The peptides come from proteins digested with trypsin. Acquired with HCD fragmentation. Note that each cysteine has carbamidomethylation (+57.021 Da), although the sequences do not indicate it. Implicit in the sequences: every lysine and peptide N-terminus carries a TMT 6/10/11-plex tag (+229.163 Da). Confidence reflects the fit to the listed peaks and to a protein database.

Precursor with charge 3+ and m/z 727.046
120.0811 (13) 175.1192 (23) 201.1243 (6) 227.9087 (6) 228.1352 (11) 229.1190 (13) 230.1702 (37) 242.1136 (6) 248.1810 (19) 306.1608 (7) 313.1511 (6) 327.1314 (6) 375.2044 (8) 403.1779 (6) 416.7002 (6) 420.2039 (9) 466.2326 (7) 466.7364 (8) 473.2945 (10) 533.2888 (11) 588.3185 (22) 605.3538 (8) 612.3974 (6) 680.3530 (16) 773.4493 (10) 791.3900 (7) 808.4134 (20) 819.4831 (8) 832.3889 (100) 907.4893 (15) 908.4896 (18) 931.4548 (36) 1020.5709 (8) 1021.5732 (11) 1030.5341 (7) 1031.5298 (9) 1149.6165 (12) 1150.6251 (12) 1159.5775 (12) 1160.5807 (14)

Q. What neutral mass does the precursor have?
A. M = (m/z − 1.00728) × 3 = 2178.116 Da.

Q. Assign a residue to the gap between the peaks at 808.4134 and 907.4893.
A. Delta = 99.0759; match: valine (V) (residue mass 99.0684).

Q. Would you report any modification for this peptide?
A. None to report.

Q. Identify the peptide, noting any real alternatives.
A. GSVDEDVVELVQFLNMR, probability 0.99

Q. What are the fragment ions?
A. b6 at 832.3889, cleaved tag at 230.1702, b7 at 931.4548, y1 at 175.1192, b4 at 588.3185, y6 at 808.4134, y5 at 680.3530, y7 at 907.4893, b9 isotope at 1160.5807, immonium F at 120.0811, int. VE at 229.1190, y9 isotope at 1150.6251, b9 at 1159.5775, y9 at 1149.6165, y4 at 533.2888, int. VQ at 228.1352, b3 at 473.2945, y3 at 420.2039, int. VQF at 375.2044, y8 at 1020.5709, y2 at 306.1608, y6-NH3 at 791.3900, b8 at 1030.5341, int. VE-CO at 201.1243, y3-NH3 at 403.1779

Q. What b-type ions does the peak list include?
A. b3, b4, b6, b7, b8 and b9.

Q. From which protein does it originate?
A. tRNA wybutosine-synthesizing protein 3 homolog (TYW3, Q6IPR3), residues 24 to 40.

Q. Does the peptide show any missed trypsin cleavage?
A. It has none.